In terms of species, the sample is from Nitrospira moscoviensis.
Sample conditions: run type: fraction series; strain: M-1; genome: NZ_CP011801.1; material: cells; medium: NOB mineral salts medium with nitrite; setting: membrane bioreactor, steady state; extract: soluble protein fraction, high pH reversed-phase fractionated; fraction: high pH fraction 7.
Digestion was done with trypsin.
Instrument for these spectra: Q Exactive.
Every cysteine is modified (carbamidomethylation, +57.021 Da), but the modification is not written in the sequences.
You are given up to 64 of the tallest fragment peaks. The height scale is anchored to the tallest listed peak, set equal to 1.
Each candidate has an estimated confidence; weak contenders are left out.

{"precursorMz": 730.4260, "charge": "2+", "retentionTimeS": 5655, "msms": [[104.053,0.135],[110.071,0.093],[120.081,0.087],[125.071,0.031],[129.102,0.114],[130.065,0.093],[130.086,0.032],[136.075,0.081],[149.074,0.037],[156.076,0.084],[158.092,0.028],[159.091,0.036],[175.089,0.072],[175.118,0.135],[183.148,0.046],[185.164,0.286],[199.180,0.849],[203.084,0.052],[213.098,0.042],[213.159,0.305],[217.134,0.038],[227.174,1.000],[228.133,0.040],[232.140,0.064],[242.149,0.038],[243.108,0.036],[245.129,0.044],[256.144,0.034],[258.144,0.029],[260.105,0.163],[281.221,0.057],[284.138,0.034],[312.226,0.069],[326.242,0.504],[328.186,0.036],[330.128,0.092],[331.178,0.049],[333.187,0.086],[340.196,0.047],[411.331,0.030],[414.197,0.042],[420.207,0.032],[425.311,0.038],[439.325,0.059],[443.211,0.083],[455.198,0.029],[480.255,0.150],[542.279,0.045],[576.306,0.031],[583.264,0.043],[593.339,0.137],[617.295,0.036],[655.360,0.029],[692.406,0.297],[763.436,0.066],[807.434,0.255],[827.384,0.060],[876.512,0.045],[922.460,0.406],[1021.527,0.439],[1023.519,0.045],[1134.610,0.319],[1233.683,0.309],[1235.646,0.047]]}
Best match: IIVLVDDVLFTGR, probability 99%
Chemical formula: C68H114N16O19
Backbone bonds with an ion: 11 of 12
Observed mass: 1458.837 Da
Labelled peaks: 120.081 [Imm-F]; 158.092 [y(1)-NH3]; 175.118 [y(1)]; 185.164 [IV-CO internal]; 199.180 [a(2)]; 213.159 [IV internal]; 227.174 [b(2)]; 232.140 [y(2)]; 312.226 [VLV internal]; 326.242 [b(3)]; 328.186 [LVD internal]; 330.128 [VDD internal]; 333.187 [y(3)]; 411.331 [a(4)]; 425.311 [IVLV internal]; 439.325 [b(4)]; 443.211 [LVDD internal]; 480.255 [y(4)]; 593.339 [y(5)]; 692.406 [y(6)]; 807.434 [y(7)]; 922.460 [y(8)]; 1021.527 [y(9)]; 1134.610 [y(10)]; 1233.683 [y(11)]